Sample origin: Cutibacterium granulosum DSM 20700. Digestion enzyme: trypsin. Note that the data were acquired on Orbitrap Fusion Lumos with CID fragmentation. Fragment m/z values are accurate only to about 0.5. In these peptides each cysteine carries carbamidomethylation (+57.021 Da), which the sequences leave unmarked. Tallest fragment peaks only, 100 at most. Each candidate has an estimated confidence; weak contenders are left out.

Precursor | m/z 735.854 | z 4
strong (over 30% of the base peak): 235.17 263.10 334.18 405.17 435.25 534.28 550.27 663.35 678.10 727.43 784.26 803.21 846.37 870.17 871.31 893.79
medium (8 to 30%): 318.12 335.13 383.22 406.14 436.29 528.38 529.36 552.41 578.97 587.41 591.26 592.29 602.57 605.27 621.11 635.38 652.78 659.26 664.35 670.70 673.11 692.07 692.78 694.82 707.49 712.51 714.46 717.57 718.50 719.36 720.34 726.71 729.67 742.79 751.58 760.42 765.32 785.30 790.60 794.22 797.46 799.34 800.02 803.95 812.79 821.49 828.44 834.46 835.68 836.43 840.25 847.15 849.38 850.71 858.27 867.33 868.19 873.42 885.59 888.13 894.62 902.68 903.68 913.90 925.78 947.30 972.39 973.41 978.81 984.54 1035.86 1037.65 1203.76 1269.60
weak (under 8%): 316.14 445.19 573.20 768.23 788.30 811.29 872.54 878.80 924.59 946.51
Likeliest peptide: DFAAEGFEPKDHLEIGEALHAIDMER
Certainty: almost certain, 99%
Share of listed intensity explained: 46%
Backbone bonds with an ion: 13 of 25
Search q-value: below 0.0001
Protein's organism: Cutibacterium granulosum
Measured neutral mass: 2939.387 Da
Identified fragments: 235.17 [a2], 263.10 [b2], 316.14 [b3-H2O], 334.18 [b3], 405.17 [b4], 406.14 [b4 13C], 435.25 [y3], 436.29 [y3 13C], 534.28 [b5], 550.27 [y4], 573.20 [b6-H2O], 591.26 [b6], 663.35 [y5], 664.35 [y5 13C], 678.10 [y12^2], 720.34 [b7-H2O or b13-H2O^2], 784.26 [y20^3], 803.21 [y21^3], 846.37 [y22^3], 849.38 [b8-H2O], 850.71 [b15^2], 867.33 [b8 or y15^2], 870.17 [y23^3 or b16-H2O^2], 878.80 [b16^2], 893.79 [y24^3], 946.51 [b9-H2O], 984.54 [y8], 1037.65 [y18^2]